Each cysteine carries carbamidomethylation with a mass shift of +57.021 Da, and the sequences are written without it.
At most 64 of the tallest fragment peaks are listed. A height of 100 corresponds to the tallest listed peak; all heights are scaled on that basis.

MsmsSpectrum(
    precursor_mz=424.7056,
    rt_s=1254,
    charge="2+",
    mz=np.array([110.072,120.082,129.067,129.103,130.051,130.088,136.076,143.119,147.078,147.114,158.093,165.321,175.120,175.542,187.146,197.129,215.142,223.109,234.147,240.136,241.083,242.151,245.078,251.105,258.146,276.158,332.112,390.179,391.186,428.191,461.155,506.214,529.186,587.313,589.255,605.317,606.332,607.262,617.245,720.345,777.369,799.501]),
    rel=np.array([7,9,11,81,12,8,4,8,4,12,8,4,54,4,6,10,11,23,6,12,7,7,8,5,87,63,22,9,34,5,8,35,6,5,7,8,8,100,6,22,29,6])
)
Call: AGLTDDEK (prob. 99%)
Share of listed intensity explained: 72%
From protein: Enolase-phosphatase E1 (ENOPH1, Q9UHY7)
Location: 236-243
Organism: Homo sapiens
Observed mass: 847.397 Da
Order not shown by the fragments: none
Peak assignments:
129.067 → b_2
129.103 → y_1-H2O
130.088 → y_1-NH3
147.114 → y_1
187.146 → int(LT-CO)
197.129 → int(LT-H2O)
215.142 → int(LT)
242.151 → b_3
245.078 → int(DE)
258.146 → y_2-H2O
276.158 → y_2
332.112 → int(TDD)
391.186 → y_3
461.155 → int(TDDE)
506.214 → y_4
589.255 → y_5-H2O
607.262 → y_5
720.345 → y_6
777.369 → y_7

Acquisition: Derived from Homo sapiens. Tandem mass spectra were obtained by HCD.